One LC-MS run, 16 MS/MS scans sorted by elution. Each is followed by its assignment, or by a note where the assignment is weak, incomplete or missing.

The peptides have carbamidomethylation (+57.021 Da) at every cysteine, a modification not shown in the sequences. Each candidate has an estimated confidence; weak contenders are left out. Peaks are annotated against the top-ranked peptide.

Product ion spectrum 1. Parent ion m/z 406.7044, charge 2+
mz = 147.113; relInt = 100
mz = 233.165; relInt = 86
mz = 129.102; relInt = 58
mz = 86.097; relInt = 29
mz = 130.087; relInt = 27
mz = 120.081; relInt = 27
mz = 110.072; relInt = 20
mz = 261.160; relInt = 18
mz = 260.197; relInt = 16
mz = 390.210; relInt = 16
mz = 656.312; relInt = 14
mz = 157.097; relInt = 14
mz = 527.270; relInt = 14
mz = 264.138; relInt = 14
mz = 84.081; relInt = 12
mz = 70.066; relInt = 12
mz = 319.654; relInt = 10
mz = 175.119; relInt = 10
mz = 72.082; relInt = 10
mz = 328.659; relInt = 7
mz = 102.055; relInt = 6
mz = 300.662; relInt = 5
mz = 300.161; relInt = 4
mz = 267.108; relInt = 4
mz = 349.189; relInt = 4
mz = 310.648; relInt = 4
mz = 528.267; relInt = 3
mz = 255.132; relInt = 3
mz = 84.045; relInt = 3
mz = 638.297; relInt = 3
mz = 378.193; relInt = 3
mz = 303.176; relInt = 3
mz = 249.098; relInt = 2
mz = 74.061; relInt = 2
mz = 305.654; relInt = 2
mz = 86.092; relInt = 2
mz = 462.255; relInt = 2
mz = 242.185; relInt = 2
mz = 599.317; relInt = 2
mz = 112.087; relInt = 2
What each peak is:
175.119	y1 +R
303.176	y2 +Q
390.210	y3 +S
527.270	y4 +H
264.138	y4(2+)
656.312	y5 +E
328.659	y5(2+)
378.193	y6(2+) +V
157.097	b2 +GV
255.132	y4-18(2+)
129.102	a2
72.082	immonium V
84.045	immonium E-18
102.055	immonium E
110.072	immonium H
112.087	immonium R-17
Interpretation: GVEHSQR (prob. 99%)
Monoisotopic mass: 811.3937 Da
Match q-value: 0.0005
Order not shown by the fragments: none

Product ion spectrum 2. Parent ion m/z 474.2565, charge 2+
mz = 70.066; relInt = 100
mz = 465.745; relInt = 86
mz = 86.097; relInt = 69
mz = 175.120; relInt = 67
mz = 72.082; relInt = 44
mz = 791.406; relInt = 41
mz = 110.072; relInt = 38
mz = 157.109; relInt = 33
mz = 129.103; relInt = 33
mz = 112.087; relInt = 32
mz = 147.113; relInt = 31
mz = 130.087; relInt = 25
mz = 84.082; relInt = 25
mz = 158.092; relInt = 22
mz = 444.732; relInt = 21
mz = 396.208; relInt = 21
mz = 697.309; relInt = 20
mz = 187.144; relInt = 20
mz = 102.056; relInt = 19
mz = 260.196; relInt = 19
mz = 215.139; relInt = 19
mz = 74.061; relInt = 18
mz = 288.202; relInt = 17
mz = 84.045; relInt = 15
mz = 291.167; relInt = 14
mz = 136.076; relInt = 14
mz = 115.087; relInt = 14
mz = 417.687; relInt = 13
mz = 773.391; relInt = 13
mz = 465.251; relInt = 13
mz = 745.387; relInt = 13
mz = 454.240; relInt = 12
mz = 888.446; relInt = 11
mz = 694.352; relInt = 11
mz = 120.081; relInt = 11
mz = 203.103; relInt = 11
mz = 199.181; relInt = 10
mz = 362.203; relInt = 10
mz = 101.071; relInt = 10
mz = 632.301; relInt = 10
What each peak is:
175.120	y1 +R
694.352	y6
791.406	y7 +P
396.208	y7(2+)
454.240	b4
773.391	b7 +FTA
157.109	y1-18
158.092	y1-17
465.251	prec-18(2+)
465.745	prec-17(2+)
70.066	immonium P
74.061	immonium T
84.045	immonium E-18
102.056	immonium E
112.087	immonium R-17
120.081	immonium F
Interpretation: RPAEFTAR (prob. 98%)
Monoisotopic mass: 946.4985 Da
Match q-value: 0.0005
Order not shown by the fragments: A3-E4, F5-A7

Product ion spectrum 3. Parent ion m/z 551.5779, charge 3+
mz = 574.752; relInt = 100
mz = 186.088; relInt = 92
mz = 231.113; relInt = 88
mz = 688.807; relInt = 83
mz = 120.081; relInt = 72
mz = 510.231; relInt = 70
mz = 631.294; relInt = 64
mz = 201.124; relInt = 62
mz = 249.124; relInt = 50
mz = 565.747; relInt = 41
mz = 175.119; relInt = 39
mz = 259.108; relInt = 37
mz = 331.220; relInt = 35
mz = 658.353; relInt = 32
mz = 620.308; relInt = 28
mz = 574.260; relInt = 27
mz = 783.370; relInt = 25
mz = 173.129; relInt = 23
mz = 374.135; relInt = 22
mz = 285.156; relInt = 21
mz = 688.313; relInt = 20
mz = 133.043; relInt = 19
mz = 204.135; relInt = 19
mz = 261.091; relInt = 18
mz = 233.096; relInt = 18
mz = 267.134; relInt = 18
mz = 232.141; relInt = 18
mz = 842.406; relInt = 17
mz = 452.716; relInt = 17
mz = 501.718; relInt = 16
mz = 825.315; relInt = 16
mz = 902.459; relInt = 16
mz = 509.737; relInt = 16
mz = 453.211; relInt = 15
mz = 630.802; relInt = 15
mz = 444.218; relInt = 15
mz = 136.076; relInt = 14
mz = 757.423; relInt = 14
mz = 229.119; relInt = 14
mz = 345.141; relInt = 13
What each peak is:
175.119	y1 +R
331.220	y2 +R
453.211	y7(2+)
510.231	y8(2+) +N
574.752	y9(2+) +E
631.294	y10(2+) +L
688.807	y11(2+) +D
501.718	y8-17(2+)
565.747	y9-18(2+)
259.108	b2-18
374.135	b3-18
249.124	a2
201.124	int(DL-28)
229.119	int(DL)
120.081	immonium F
Interpretation: EFDLENNESEN(deam)RR (prob. 80%) or EFDLEN(deam)NESENRR (prob. 10%) or EFDLENN(deam)ESENRR (prob. 5%)
The site of the modification is ambiguous.

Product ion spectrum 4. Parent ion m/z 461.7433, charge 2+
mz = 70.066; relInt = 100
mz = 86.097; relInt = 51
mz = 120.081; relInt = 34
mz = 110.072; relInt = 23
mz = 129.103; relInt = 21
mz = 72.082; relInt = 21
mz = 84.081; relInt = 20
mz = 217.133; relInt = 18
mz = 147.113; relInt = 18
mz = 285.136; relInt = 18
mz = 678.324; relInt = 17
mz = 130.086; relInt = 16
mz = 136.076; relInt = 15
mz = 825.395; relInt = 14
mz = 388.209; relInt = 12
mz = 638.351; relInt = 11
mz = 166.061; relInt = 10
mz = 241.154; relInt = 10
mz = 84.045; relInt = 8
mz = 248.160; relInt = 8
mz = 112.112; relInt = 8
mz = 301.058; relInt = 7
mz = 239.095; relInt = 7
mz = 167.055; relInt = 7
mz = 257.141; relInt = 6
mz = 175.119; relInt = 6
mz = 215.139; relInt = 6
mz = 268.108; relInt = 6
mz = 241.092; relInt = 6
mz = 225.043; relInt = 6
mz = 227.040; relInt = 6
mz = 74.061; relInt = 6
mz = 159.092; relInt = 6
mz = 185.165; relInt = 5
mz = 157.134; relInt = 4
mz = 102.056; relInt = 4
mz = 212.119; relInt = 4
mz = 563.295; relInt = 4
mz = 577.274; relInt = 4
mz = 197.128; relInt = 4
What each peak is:
147.113	y1 +K
248.160	y2 +T
638.351	y6
388.209	y7(2+) +H
285.136	b2 +FH
129.103	y1-18
130.086	y1-17
257.141	a2
74.061	immonium T
84.081	immonium K-17
110.072	immonium H
120.081	immonium F
Interpretation: FHATFATK (prob. 98%)
Monoisotopic mass: 921.4709 Da
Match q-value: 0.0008
Order not shown by the fragments: A3-A6

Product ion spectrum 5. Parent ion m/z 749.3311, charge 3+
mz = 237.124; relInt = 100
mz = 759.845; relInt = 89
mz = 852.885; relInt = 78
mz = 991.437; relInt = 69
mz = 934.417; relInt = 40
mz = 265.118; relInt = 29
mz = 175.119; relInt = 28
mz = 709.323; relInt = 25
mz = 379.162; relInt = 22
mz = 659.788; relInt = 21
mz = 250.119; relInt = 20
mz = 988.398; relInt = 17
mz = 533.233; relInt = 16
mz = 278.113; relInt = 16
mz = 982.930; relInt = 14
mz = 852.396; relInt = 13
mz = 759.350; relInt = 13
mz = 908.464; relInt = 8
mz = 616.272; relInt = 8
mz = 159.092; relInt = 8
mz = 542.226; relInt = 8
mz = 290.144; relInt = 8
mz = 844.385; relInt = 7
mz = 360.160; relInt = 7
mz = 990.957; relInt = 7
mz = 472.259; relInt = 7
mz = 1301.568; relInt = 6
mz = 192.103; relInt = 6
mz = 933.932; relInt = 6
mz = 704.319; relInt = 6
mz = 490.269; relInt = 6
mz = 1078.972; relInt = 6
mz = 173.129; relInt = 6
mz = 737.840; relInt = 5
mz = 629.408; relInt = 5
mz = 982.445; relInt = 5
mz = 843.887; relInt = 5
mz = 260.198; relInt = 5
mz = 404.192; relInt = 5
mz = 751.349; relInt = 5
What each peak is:
175.119	y1 +R
290.144	y2 +D
404.192	y3 +N
533.233	y4 +E
988.398	y8
616.272	y10(2+) +SR
659.788	y11(2+) +S
709.323	y12(2+) +V
759.845	y13(2+) +T
852.885	y14(2+) +W
934.417	y15(2+) +Y
991.437	y16(2+) +N
265.118	b2 +TY
379.162	b3 +N
542.226	b4 +Y
843.887	y14-18(2+)
982.930	y16-17(2+)
237.124	a2
250.119	int(YN-28)
278.113	int(YN)
159.092	immonium W
844.385	y14-18(2+)+i
Interpretation: TYNYWTVSSRPENN(deam)ENDR (prob. 75%) or TYNYWTVSSRPEN(deam)NENDR (prob. 20%)
The site of the modification is ambiguous.

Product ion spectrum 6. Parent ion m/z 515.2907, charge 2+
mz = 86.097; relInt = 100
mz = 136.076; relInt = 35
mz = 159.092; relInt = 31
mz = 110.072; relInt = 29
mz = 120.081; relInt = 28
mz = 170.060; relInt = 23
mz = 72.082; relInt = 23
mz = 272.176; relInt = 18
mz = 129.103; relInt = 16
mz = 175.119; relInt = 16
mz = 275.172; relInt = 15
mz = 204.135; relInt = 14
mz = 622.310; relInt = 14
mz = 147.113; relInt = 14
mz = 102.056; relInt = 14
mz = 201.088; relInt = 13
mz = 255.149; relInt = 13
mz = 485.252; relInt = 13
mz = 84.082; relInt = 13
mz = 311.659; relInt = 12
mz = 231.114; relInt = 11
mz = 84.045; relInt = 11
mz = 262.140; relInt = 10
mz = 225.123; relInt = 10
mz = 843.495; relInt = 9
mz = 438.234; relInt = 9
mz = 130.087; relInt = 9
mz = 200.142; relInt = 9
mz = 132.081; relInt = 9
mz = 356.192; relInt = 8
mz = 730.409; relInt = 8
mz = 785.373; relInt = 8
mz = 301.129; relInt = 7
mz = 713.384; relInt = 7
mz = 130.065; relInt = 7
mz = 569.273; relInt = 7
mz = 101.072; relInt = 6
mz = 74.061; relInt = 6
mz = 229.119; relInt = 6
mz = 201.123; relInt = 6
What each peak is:
147.113	y1 +K
262.140	y2 +D
730.409	y6
843.495	y7 +L
129.103	y1-18
130.087	y1-17
713.384	y6-17
272.176	a2
356.192	int(LQN)
84.045	immonium Q-17
84.082	immonium K-17
86.097	immonium L/I
101.072	immonium Q
159.092	immonium W
Interpretation: WLQNLIDK (prob. 85%)
Monoisotopic mass: 1028.5655 Da
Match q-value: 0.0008
Order not shown by the fragments: Q3-I6

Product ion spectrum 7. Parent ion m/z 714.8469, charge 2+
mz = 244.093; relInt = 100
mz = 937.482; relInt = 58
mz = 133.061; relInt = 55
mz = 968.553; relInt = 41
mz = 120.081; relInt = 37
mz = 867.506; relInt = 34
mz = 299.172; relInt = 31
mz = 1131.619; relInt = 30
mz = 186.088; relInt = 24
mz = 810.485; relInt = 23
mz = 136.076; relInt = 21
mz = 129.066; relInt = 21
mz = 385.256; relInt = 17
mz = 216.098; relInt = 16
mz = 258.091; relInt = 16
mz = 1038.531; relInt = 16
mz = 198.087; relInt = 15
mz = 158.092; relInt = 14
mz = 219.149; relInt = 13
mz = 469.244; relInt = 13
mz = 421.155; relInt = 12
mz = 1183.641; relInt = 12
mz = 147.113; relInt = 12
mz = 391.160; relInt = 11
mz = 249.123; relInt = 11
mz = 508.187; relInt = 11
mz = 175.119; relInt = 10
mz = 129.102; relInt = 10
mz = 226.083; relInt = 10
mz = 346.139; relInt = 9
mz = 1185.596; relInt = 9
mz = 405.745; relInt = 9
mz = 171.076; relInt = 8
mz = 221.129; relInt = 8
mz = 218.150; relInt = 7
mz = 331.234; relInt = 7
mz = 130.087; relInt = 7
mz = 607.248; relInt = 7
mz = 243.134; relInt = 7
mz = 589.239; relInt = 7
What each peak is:
147.113	y1 +K
218.150	y2 +A
331.234	y3 +L
937.482	y8
469.244	y8(2+)
1038.531	y9 +T
1185.596	y10 +F
244.093	b2 +N(deam)Q
391.160	b3 +F
129.102	y1-18
130.087	y1-17
226.083	b2-18
216.098	a2
221.129	int(FT-28)
249.123	int(FT)
258.091	int(PC)
421.155	int(PCY)
508.187	int(PCYS)
120.081	immonium F
136.076	immonium Y
Interpretation: N(deam)QFTPCYSVLAK (prob. 75%) or NQ(deam)FTPCYSVLAK (prob. 20%)
The site of the modification is ambiguous.

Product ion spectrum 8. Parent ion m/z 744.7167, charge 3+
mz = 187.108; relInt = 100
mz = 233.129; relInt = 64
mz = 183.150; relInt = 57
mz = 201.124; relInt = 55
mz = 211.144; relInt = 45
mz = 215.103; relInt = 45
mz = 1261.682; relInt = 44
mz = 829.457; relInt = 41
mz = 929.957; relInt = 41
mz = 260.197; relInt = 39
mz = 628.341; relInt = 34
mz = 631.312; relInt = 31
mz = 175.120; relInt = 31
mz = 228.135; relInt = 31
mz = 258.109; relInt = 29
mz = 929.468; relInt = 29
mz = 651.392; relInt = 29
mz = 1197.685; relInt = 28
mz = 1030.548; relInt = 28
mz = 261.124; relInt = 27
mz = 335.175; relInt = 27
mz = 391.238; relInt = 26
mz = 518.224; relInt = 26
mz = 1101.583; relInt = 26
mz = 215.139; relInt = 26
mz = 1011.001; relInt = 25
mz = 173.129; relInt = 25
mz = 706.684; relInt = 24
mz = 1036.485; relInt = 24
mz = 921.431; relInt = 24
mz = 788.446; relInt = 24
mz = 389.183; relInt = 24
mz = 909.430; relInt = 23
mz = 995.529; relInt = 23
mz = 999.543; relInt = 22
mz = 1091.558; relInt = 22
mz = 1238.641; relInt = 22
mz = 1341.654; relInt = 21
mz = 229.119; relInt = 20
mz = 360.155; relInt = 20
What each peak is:
260.197	y2 +IK
391.238	y3 +M
651.392	y5 +FL
788.446	y6 +H
1030.548	y8 +NQ
1101.583	y9 +A
929.468	y16(2+)
1011.001	y17(2+) +Y
706.684	y18(3+) +P
211.144	b2 +LP
631.312	b6
1341.654	y11-17
183.150	a2
258.109	int(GAE)
389.183	int(PYGA)
518.224	int(PYGAE)
Interpretation: LPYGAELEEQANQHFLMIK at M+1 (prob. 99%)
Monoisotopic mass: 2230.1092 Da
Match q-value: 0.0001
Order not shown by the fragments: G4-E6, L7-Q10, N12-Q13, F15-L16, I18-K19

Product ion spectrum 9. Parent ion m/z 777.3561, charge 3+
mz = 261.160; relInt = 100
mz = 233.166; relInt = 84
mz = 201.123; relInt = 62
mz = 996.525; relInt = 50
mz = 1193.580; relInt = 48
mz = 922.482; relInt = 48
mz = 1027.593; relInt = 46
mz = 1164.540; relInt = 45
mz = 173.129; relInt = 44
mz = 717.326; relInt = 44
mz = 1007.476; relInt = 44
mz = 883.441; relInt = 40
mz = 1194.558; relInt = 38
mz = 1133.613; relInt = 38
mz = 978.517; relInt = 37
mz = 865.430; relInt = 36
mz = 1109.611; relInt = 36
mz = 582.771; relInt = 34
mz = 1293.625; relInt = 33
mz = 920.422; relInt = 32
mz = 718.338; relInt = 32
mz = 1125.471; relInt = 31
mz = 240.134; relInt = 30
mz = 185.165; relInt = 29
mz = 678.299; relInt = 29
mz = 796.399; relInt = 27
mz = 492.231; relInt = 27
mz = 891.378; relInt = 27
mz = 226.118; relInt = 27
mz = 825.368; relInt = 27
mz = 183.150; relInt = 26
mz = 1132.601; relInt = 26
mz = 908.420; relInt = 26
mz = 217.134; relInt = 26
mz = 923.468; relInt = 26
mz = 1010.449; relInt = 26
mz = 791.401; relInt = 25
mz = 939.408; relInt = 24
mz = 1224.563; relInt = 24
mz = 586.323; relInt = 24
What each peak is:
920.422	y8
1164.540	y10 +PF
582.771	y10(2+)
717.326	b7
Interpretation: CTN(deam)GAVLFASGSPFENVEMNGK (prob. 45%)

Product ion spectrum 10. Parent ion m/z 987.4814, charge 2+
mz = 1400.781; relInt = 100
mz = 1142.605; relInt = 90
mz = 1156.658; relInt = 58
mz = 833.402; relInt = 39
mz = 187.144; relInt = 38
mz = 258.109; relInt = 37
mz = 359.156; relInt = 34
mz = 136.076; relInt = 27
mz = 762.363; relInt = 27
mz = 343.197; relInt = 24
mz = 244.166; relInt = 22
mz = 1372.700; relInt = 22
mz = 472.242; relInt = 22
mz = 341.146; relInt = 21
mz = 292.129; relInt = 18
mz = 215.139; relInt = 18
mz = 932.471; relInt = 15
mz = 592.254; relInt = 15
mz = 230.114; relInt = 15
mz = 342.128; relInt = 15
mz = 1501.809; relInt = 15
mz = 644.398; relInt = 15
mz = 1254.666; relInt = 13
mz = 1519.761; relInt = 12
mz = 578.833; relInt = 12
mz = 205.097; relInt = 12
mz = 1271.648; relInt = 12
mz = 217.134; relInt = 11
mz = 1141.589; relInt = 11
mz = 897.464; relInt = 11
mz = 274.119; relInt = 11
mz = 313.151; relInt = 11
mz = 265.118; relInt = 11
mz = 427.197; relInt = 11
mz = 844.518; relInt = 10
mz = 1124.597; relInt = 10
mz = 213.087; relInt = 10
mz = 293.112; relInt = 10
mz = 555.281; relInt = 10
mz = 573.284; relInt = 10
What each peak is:
592.254	y5
762.363	y7 +GL
833.402	y8 +A
932.471	y9 +V
1142.605	y11 +PL
1271.648	y12 +E
1372.700	y13 +T
1519.761	y14 +F
205.097	b2 +FG
292.129	b3 +S
1124.597	y11-18
274.119	b3-18
136.076	immonium Y
Interpretation: FGSYFTEPLVAGLDDTNK (prob. 99%)
Monoisotopic mass: 1972.9418 Da
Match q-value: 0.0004
Order not shown by the fragments: F1-G2, P8-L9, G12-L13, D14-K18

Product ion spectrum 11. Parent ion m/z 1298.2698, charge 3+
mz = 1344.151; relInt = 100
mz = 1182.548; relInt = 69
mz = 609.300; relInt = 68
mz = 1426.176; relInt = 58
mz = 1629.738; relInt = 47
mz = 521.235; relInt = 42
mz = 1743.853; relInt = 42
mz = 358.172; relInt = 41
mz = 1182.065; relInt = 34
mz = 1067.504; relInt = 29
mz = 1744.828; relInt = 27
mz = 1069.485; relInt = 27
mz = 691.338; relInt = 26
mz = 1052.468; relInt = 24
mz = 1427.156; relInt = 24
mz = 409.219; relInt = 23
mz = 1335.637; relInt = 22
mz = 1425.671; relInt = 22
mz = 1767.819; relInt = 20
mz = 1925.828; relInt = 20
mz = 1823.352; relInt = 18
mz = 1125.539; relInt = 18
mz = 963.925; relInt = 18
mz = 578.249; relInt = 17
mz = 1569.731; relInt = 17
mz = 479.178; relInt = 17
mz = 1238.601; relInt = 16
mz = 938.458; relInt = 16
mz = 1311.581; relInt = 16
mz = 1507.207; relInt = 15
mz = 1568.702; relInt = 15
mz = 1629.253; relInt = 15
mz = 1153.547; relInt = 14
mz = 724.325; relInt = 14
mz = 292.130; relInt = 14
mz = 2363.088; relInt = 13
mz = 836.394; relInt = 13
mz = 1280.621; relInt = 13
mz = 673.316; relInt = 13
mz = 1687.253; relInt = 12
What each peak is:
409.219	y3 +SFR
609.300	y5 +AE
724.325	y6 +D
938.458	y8 +LT
1067.504	y9 +E
1182.548	y10 +D
1311.581	y11 +E
1568.702	y13 +KE
1925.828	y16 +NQD
1153.547	y20(2+)
2363.088	y21 +G
1182.065	y21(2+)
1238.601	y22(2+) +I
1344.151	y24(2+) +PN
1425.671	y25(2+) +Y
1507.207	y26(2+) +Y
1629.253	y28(2+) +DE
358.172	b3 +TQQ
521.235	b4 +Y
1335.637	y24-17(2+)
292.130	int(QY)
1426.176	y25(2+)+i
Interpretation: TQQYIDEYYPNIGGPLLNQDKEEDELTDAESFR at M+2 (prob. 98%)
Monoisotopic mass: 3889.7806 Da
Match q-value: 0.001
Order not shown by the fragments: T1-Q3, D6-E7, P10-N11, G14-L17, N18-D20, K21-E22, L26-T27, A29-E30, S31-R33

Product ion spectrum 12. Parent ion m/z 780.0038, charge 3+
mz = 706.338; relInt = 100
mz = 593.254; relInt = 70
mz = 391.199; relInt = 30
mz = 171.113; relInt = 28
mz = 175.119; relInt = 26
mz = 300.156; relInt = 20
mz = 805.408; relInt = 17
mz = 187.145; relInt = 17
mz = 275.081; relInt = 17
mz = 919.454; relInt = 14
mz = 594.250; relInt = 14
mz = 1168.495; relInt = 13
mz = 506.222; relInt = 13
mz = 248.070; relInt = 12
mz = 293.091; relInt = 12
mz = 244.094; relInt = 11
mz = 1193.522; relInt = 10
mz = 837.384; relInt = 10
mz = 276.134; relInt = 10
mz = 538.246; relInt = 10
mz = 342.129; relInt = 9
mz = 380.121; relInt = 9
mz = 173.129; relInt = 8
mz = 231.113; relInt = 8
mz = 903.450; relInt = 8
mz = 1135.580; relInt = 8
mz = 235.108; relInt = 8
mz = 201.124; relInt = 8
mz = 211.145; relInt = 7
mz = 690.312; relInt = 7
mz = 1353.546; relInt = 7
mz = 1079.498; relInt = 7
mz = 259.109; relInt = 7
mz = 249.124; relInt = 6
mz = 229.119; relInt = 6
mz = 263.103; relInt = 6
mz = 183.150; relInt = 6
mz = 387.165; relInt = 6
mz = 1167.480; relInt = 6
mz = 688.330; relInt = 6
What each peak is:
175.119	y1 +R
391.199	y3 +TD
506.222	y4 +D
593.254	y5 +S
706.338	y6 +L
805.408	y7 +V
919.454	y8 +N
1193.522	y10 +NC
1353.546	y11 +C
171.113	b2 +AV
300.156	b3 +E
690.312	b6 +FQD
837.384	b7 +F
688.330	y6-18
173.129	int(LS-28)
201.124	int(LS)
229.119	int(VE)
235.108	int(DF-28)
244.094	int(QD)
263.103	int(DF)
275.081	int(CN)
276.134	int(FQ)
Interpretation: AVEFQDFFCNCNVLSDTDR at M+1 (prob. 99%)
Monoisotopic mass: 2335.9838 Da
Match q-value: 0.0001
Order not shown by the fragments: A1-V2, F4-D6, N10-C11, T17-D18

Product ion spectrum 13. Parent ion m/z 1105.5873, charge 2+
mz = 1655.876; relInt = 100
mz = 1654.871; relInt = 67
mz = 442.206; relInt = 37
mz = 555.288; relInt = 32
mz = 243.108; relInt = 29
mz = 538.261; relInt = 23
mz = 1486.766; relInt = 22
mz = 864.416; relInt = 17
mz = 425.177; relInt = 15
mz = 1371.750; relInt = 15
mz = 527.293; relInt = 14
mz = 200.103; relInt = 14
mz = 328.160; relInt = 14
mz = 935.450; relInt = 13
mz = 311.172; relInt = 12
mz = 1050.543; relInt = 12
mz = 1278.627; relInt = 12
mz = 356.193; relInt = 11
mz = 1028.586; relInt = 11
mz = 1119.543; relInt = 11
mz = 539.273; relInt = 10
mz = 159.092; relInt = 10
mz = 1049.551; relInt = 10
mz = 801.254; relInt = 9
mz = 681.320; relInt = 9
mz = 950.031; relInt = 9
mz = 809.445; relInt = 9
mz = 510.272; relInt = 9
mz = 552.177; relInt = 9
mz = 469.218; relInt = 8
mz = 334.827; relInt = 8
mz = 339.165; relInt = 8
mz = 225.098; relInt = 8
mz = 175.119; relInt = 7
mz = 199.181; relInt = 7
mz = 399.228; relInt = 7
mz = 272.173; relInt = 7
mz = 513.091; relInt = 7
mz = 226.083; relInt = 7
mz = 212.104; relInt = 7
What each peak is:
864.416	y7
935.450	y8 +A
1486.766	y13
1654.871	y15 +PA
200.103	b2 +AQ
328.160	b3 +Q
442.206	b4 +N
555.288	b5 +I
425.177	b4-17
538.261	b5-17
1028.586	b10-18
527.293	a5
243.108	int(QN)
356.193	int(QNI)
159.092	immonium W
1655.876	y15+i
Interpretation: AQQNIPAPILDIAWIEDSSK at M+1 (prob. 90%)
Monoisotopic mass: 2208.1426 Da
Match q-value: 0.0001
Order not shown by the fragments: A1-Q2, P6-A7, P8-I12, W14-K20

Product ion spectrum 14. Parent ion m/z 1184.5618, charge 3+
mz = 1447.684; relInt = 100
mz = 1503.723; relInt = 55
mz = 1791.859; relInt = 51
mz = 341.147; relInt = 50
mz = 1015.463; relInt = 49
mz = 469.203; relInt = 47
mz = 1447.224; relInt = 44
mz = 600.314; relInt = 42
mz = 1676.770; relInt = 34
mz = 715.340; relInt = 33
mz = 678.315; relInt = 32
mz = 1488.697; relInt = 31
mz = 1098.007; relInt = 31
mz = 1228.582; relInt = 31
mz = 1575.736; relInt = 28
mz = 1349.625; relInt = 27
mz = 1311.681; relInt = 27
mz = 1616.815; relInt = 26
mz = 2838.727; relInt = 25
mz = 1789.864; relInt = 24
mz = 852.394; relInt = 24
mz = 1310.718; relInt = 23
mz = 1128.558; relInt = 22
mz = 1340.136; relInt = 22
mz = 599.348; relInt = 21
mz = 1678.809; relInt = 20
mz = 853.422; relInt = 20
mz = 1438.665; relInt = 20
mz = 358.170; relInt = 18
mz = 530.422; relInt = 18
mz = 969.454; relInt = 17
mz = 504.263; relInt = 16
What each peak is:
600.314	y4
715.340	y5 +D
358.170	y5(2+)
852.394	y6 +H
1015.463	y7 +Y
1128.558	y8 +I
1488.697	y11 +SCL
1575.736	y12 +S
1676.770	y13 +T
1789.864	y14 +I
1447.224	y24(2+)
853.422	b8
1340.136	y22-18(2+)
1438.665	y24-17(2+)
341.147	int(PNE)
469.203	int(PNEQ)
504.263	int(GWFL)
Interpretation: TSPNEQPVGWFLTTSDITSSCLIYHDYYVR at M+2 (prob. 75%) or TSPN(deam)EQPVGWFLTTSDITSSCLIYHDYYVR at M+1 (prob. 15%)
Either deamidation, or the instrument picked a heavier isotope.

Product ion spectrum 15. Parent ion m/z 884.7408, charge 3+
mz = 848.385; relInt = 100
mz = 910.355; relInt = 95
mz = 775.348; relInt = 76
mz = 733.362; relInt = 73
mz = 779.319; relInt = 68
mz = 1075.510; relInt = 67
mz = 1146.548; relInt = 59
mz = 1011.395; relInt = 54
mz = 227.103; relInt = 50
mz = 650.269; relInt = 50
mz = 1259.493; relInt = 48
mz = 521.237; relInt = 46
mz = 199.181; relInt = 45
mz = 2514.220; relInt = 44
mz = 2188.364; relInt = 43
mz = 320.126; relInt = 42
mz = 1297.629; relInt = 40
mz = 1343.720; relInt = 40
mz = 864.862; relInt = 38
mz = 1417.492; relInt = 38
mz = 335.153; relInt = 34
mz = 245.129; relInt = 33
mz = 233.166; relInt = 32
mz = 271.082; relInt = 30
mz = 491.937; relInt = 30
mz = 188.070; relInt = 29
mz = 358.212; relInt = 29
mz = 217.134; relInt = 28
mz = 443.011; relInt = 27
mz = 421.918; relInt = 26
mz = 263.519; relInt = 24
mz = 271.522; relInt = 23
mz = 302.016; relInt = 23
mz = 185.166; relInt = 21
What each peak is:
335.153	y2 +CR
521.237	y3 +W
650.269	y4 +E
779.319	y5 +E
910.355	y6 +M
1011.395	y7 +T
199.181	a2
358.212	int(IPF)
Interpretation: IIPFLGDNMPEGVEQTMEEWCR at M+1 (prob. 90%)
Monoisotopic mass: 2650.1866 Da
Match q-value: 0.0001
Order not shown by the fragments: I1-Q15, C21-R22

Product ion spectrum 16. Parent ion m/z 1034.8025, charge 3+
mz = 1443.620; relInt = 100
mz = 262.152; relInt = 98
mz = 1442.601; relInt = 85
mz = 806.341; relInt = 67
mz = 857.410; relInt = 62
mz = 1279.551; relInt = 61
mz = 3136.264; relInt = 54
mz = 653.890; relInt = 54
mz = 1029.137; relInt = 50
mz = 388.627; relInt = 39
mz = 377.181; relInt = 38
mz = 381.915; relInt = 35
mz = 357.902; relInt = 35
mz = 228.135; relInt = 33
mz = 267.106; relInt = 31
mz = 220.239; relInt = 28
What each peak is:
262.152	y2 +SR
377.181	y3 +D
806.341	y6 +QWD
1279.551	y10
1442.601	y11 +Y
857.410	b8
228.135	int(NI)
Interpretation: TADNIENVSELCSLIYNEMVQWDDSR at M+1 (prob. 60%)

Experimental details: The runs appear to be proteomic (1 µg total) injections of what may be sand samples, possibly extracted with acetic acid. They fall into two groups (e1 and e2) with three runs each. Proteolysis: trypsin. MS/MS fragmentation: HCD.